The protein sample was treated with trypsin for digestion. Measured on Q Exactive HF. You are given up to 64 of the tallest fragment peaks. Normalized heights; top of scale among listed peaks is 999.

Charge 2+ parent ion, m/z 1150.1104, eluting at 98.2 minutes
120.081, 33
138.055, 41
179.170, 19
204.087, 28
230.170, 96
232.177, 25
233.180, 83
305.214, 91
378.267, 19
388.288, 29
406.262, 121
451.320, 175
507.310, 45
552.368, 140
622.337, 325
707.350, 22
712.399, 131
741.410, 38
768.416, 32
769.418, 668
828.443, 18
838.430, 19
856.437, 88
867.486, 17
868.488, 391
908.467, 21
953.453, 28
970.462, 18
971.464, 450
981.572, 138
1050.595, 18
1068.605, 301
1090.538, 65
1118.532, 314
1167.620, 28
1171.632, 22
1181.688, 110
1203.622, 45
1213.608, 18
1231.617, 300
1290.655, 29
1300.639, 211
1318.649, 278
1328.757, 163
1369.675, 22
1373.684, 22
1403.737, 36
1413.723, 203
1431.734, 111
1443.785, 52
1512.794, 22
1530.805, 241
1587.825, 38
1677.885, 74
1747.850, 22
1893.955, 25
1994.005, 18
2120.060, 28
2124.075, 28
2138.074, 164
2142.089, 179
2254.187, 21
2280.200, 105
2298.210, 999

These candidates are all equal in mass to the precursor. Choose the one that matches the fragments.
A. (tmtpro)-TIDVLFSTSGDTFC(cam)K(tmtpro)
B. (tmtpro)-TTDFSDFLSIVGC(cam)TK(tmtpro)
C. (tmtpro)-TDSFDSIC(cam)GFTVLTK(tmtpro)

Candidate B, (tmtpro)-TTDFSDFLSIVGC(cam)TK(tmtpro). b and y ions matched to peaks: 5 for A, 23 for B and 5 for C.

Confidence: near certain, 99%
Assigned peaks: 120.08 immonium F; 305.21 tag ion; 378.27 a1; 406.26 b1; 451.32 y1; 507.31 b2; 552.37 y2; 622.34 b3; 712.40 y3; 828.44 a5; 838.43 b5-18; 856.44 b5; 868.49 y5; 953.45 b6-18; 971.46 b6; 981.57 y6; 1050.60 y7-18; 1068.61 y7; 1090.54 a7; 1118.53 b7; 1181.69 y8; 1203.62 a8; 1213.61 b8-18; 1231.62 b8; 1290.66 a9; 1300.64 b9-18; 1318.65 b9; 1328.76 y9; 1403.74 a10; 1413.72 b10-18; 1431.73 b10; 1443.79 y10; 1512.79 b11-18; 1530.81 b11; 1587.83 b12; 1677.89 y12; 1747.85 b13; 1893.96 y14